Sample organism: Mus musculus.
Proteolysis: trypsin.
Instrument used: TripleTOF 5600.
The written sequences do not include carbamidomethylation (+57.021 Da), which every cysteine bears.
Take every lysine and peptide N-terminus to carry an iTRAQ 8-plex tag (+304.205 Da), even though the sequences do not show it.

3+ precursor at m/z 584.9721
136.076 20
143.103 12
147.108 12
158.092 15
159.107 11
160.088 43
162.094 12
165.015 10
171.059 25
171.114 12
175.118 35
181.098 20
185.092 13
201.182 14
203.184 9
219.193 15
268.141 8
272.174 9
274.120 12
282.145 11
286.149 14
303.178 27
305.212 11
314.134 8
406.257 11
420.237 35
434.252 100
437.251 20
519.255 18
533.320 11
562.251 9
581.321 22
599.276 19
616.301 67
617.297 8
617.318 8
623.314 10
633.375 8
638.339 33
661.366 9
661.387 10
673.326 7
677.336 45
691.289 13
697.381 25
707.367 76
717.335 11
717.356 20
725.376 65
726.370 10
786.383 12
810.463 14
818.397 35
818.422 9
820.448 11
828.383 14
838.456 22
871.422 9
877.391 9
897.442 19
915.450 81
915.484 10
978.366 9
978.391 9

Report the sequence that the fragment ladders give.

Precursor m/z = 584.9721, charge = 3+, neutral mass = 1751.894 Da.

y series (read from the C-terminus; start 19.018, water plus a proton):
y1 175.118: +156.100 = R
y2 303.178: +128.060 = Q
y4 519.255: +216.077 = possibly D + T, or E + S (order not shown)
y5 616.301: +97.046 = P
y6 717.356: +101.055 = T
y7 818.397: +101.041 = T
y8 915.450: +97.053 = P
Delta (MH+ - last y): 837.45 = a gap of unknown composition

Stepping through the b ions from the N-terminus, beginning from a proton (1.007):
b1 434.252: +433.245 = E with the terminal +304.21
b2 581.321: +147.069 = F
b3 638.339: +57.018 = G
b4 725.376: +87.037 = S
b5 838.456: +113.080 = L/I

So far the sequence reads EFGSLPTTP[216.077 Da]QR, with masses in place of the unread parts. Each L may be isoleucine.

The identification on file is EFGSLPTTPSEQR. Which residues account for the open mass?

216.077 = SE (calculated 216.075)
Peptide mass: 1751.900 Da (calculated).

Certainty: 99%
Interpreted peaks:
y_1	175.12
y_2	303.18
y_4	519.26
y_5	616.30
y_6	717.36
y_7	818.40
y_8	915.45
b_1	434.25
b_2	581.32
b_3	638.34
b_4	725.38
b_5	838.46
y_1-17	158.09
y_2-17	286.15
y_5-17	599.28
y_8-18	897.44
b_4-18	707.37
b_5-18	820.45
a_1	406.26
a_4	697.38
a_5	810.46
internal PS	185.09
internal PSE	314.13
tag ion	305.21